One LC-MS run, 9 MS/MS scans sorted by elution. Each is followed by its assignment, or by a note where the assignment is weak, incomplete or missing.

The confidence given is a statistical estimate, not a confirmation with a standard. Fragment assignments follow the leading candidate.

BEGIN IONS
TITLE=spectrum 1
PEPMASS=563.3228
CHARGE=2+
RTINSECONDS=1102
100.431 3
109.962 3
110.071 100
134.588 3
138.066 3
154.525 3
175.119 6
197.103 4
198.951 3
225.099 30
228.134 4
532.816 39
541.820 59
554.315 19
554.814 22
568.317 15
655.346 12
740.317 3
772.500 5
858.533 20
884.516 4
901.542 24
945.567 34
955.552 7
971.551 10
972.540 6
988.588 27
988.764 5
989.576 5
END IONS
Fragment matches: y1 +R = 175.119 | y6 = 772.500 | y7 +E = 901.542 | y8 +S = 988.588 | b2 +HS = 225.099 | y7-NH3 = 884.516 | y8-NH3 = 971.551 | a2 = 197.103 | precursor-H2O^2 = 554.315 | precursor-NH3^2 = 554.814 | imm(H) = 110.071
Best candidate: HSESIK[Carbamyl]ILR (confidence 80%); alternatively other (confidence 20%)

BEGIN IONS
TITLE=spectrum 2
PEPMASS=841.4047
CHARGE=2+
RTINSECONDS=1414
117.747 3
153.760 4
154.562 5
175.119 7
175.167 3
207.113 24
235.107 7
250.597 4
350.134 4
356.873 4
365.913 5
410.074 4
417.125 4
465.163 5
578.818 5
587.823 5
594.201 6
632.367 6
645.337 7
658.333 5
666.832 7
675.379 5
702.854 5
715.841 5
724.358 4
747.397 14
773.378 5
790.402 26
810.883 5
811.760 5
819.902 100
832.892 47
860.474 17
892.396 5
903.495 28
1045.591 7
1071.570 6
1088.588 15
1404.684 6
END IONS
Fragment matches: y1 +R = 175.119 | y5 = 675.379 | y6 +D = 790.402 | y7 +I = 903.495 | y9 +GK = 1088.588 | y11^2 +DE = 666.832 | y12^2 +D = 724.358 | b2 +SF = 235.107 | b3 +D = 350.134 | b4 +D = 465.163 | b5 +E = 594.201 | b8 +GKI = 892.396 | y6-NH3 = 773.378 | y9-NH3 = 1071.570 | y11-NH3^2 = 658.333 | y12-NH3^2 = 715.841 | a2 = 207.113 | precursor-NH3^2 = 832.892 | internal DDEG = 417.125
Best candidate: SFDDEGKIDSEK[Carbamyl]LR (confidence 80%); alternatively SFDDEGK[Carbamyl]IDSEKLR (confidence 5%); alternatively other (confidence 15%)
Same sequence; the site is what is uncertain.

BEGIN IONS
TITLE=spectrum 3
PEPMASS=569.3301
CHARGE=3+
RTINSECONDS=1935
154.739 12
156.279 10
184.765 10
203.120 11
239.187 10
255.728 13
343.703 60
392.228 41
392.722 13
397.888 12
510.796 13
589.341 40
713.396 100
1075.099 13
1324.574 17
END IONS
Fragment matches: y6 = 713.396 | y9^2 +PPI = 510.796 | b6 = 589.341 | b7^2 +P = 343.703 | b8^2 +P = 392.228
Best candidate: AAHLPVPPPIPEAIQR (confidence 90%)
Modified residues: none
Backbone bonds with an ion: 4 of 15
Protein match: Uncharacterized protein (ANN_00974, A0ABQ8TU21)

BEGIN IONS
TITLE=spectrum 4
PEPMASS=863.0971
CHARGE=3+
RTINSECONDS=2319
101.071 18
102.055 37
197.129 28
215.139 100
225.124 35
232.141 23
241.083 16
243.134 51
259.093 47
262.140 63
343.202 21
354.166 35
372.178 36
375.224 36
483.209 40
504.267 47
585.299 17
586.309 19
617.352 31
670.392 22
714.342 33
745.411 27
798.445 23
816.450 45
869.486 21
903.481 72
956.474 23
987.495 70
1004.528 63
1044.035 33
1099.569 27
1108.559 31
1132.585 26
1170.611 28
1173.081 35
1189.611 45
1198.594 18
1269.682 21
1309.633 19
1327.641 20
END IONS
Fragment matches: y2 +N[Deamidated]K = 262.140 | y3 +L = 375.224 | y4 +E = 504.267 | y5 +I = 617.352 | y6 +Q = 745.411 | y7 +A = 816.450 | y8 +S = 903.481 | y9 +T = 1004.528 | y11 +GA = 1132.585 | y12 +G = 1189.611 | y19^2 = 987.495 | y20^2 +L = 1044.035 | y21^2 +E = 1108.559 | y22^2 +E = 1173.081 | b2 +EL = 243.134 | b3 +E = 372.178 | b8 = 956.474 | b10 +LE = 1198.594 | b11 +E = 1327.641 | y7-H2O = 798.445 | y12-H2O^2 = 586.309 | b2-H2O = 225.124 | b3-H2O = 354.166 | b4-H2O = 483.209 | b11-H2O = 1309.633 | a1 = 102.055 | a2 = 215.139 | internal EE-H2O = 241.083 | internal EE = 259.093 | imm(Q) = 101.071
Best candidate: ELEELGERLEEAGGATSAQIELN[Deamidated]K (confidence 99%)
Modified residues: deamidation on N23
Backbone bonds with an ion: 17 of 23
Protein match: Myosin heavy chain, muscle (ANN_16030, A0ABQ8SHU0)

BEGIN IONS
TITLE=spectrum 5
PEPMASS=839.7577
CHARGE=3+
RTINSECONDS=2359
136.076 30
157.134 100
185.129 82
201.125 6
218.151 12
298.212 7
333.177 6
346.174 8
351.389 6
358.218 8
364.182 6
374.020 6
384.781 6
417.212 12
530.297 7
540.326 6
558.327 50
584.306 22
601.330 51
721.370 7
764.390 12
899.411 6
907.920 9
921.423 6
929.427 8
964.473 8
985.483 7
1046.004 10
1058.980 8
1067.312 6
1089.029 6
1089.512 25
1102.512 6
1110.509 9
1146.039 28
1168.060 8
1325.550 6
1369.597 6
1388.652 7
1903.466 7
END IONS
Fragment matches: y2 +AK = 218.151 | y3 +D = 333.177 | y5 +PK[Carbamyl] = 601.330 | y6 +Y = 764.390 | y17^2 = 985.483 | y19^2 +SY = 1110.509 | b2 +AI = 185.129 | b3 +L = 298.212 | y2-NH3 = 201.125 | y5-NH3 = 584.306 | b5-H2O = 530.297 | a2 = 157.134 | imm(Y) = 136.076
Best candidate: AILSYLADQYGKDDSLYPK[Carbamyl]DAK (confidence 40%); alternatively other (confidence 60%)

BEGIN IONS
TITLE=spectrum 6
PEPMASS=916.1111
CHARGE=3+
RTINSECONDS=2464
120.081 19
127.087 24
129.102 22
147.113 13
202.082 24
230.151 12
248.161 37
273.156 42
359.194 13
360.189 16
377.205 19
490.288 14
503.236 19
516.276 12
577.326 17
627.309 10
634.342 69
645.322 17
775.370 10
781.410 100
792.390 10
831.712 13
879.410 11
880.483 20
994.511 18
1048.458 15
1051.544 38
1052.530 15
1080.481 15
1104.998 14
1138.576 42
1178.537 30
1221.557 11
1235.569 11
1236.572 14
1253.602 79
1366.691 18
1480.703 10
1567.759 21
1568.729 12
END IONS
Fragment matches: y1 +K = 147.113 | y2 +T = 248.161 | y3 +E = 377.205 | y4 +L = 490.288 | y5 +S = 577.326 | y6 +G = 634.342 | y7 +F = 781.410 | y8 +V = 880.483 | y9 +N = 994.511 | y10 +G = 1051.544 | y11 +S = 1138.576 | y12 +D = 1253.602 | y12^2 = 627.309 | y13 +L = 1366.691 | y15 +SN = 1567.759 | b2 +TK[Carbamyl] = 273.156 | b3 +S = 360.189 | b5 +GV = 516.276 | b6 +E = 645.322 | b7 +F = 792.390 | y1-H2O = 129.102 | y2-H2O = 230.151 | y3-H2O = 359.194 | y12-NH3 = 1236.572 | b7-NH3 = 775.370 | b10-H2O^2 = 503.236 | internal SN = 202.082 | imm(F) = 120.081
Best candidate: TK[Carbamyl]SGVEFSSGGVSNLDSGNVFGSLETK (confidence 90%)
Modified residues: carbamylation on K2
Backbone bonds with an ion: 19 of 26
Protein match: Per a 19 allergen (A0A9E7VBS4)

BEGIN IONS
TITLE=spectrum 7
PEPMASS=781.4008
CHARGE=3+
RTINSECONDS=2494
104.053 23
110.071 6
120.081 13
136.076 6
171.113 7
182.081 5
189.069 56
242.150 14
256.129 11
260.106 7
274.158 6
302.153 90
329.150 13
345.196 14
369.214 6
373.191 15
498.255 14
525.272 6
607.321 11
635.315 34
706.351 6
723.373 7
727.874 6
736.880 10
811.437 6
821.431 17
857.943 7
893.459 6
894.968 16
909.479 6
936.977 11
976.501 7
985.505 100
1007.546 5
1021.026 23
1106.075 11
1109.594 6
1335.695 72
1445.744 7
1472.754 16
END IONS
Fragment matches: y1 +Y = 182.081 | y2 +F = 329.150 | y4 +PV = 525.272 | y7 +LRD = 909.479 | y9 +TV = 1109.594 | y11 +PE = 1335.695 | y12 +H = 1472.754 | y12^2 = 736.880 | y14^2 +LE = 857.943 | y15^2 +A = 893.459 | y16^2 +S = 936.977 | y17^2 +P = 985.505 | y18^2 +A = 1021.026 | y20^2 +GL = 1106.075 | b2 +MG = 189.069 | b3 +L = 302.153 | b4 +A = 373.191 | y12-H2O^2 = 727.874 | y17-H2O^2 = 976.501 | a3 = 274.158 | a4 = 345.196 | internal GL = 171.113 | internal GLA = 242.150 | internal APS = 256.129 | internal LAPS = 369.214 | internal PSALE = 498.255 | internal PSALEH = 635.315 | imm(M) = 104.053 | imm(H) = 110.071 | imm(F) = 120.081 | imm(Y) = 136.076
Best candidate: MGLAPSALEHPETVLRDPVFY (confidence 99%)
Modified residues: none
Backbone bonds with an ion: 14 of 20

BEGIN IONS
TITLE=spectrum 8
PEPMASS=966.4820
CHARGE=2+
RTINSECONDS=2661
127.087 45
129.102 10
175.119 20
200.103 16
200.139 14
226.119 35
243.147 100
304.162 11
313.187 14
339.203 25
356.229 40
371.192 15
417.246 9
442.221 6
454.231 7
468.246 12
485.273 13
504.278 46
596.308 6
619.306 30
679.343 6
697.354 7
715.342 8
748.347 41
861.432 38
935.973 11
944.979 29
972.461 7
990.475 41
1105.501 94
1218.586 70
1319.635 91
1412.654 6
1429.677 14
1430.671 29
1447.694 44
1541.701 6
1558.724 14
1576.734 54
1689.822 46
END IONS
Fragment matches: y1 +R = 175.119 | y2 +E = 304.162 | y3 +L = 417.246 | y4 +S = 504.278 | y5 +D = 619.306 | y6 +E = 748.347 | y7 +L = 861.432 | y8 +E = 990.475 | y9 +D = 1105.501 | y10 +L = 1218.586 | y11 +T = 1319.635 | y12 +Q = 1447.694 | y13 +E = 1576.734 | y14 +L = 1689.822 | b2 +AK[Carbamyl] = 243.147 | b3 +L = 356.229 | b4 +E = 485.273 | y8-H2O = 972.461 | y12-H2O = 1429.677 | y12-NH3 = 1430.671 | y12-H2O^2 = 715.342 | y13-H2O = 1558.724 | b2-NH3 = 226.119 | b3-NH3 = 339.203 | b4-NH3 = 468.246 | b5-NH3 = 596.308 | b6-NH3 = 697.354 | internal LEQ = 371.192
Best candidate: AK[Carbamyl]LEQTLDELEDSLER (confidence 70%); alternatively [Carbamyl]-AKLEQTLDELEDSLER (confidence 15%)
Same sequence; the site is what is uncertain.
Protein match: Myosin heavy chain, muscle (ANN_16030, A0ABQ8SHU0)

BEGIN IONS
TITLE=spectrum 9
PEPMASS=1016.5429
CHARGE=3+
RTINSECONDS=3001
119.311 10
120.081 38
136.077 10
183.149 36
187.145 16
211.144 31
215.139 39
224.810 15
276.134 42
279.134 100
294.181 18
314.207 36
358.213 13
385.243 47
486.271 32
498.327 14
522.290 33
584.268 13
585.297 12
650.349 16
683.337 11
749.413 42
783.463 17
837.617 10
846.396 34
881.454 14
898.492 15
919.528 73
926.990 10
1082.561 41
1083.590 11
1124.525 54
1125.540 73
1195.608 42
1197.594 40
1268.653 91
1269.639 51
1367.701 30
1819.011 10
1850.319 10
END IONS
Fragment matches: y2 +FK = 294.181 | y4 +DL = 522.290 | y5 +Q = 650.349 | y6 +V = 749.413 | y8 +GL = 919.528 | y10 +DY = 1197.594 | y11 +A = 1268.653 | y12 +V = 1367.701 | y16^2 = 926.990 | b2 +TI = 215.139 | b3 +V = 314.207 | b4 +A = 385.243 | b5 +I = 498.327 | b7 +NK[Carbamyl] = 783.463 | b8 +D = 898.492 | b11 +PEA = 1195.608 | a2 = 187.145 | internal PI-CO = 183.149 | internal PI = 211.144 | internal FQ = 276.134 | internal PIF = 358.213 | internal PIFQ = 486.271 | imm(F) = 120.081 | imm(Y) = 136.077
Best candidate: TIVAINK[Carbamyl]DPEAPIFQVADYGLVQDLFK (confidence 90%)
Modified residues: carbamylation on K7
Backbone bonds with an ion: 15 of 26

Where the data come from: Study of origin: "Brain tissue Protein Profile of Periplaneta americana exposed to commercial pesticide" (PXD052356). Sample from Periplaneta americana. Sample conditions: material: brain tissue; treatment: commercial pesticide (Laxman Rekha). Digestion enzyme: trypsin. The spectra come from Q Exactive, and fragmentation was by HCD.